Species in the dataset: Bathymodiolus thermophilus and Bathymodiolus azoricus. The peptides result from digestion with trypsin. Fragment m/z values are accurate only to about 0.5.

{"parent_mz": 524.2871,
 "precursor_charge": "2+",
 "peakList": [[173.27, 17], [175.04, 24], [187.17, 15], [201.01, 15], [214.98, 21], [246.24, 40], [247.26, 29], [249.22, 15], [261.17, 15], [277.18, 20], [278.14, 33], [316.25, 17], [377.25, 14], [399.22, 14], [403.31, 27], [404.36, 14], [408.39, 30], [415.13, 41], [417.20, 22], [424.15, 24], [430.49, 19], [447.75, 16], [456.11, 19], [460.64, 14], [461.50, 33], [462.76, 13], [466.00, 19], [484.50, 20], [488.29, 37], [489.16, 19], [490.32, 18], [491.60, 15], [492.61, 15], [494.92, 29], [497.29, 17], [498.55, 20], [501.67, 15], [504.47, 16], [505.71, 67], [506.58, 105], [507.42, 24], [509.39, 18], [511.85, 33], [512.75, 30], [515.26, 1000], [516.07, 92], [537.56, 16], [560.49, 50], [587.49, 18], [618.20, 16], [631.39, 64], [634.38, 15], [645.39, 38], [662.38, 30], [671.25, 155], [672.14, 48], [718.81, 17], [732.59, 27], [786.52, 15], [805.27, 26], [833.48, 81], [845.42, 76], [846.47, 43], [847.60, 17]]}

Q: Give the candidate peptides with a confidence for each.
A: VDTTAVNLSK
Reliability: 98%
Alternative assignments: none

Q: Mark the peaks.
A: 417.20 b4, 461.50 y4, 488.29 b5, 515.26 prec-H2O²⁺, 560.49 y5, 631.39 y6, 732.59 y7, 833.48 y8

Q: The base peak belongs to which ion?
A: The ion prec-H2O²⁺ gives the peak at m/z 515.26; it corresponds to the whole peptide after loss of water.

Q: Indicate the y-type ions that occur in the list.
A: y4, y5, y6, y7 and y8.

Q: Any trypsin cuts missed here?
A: No site was missed.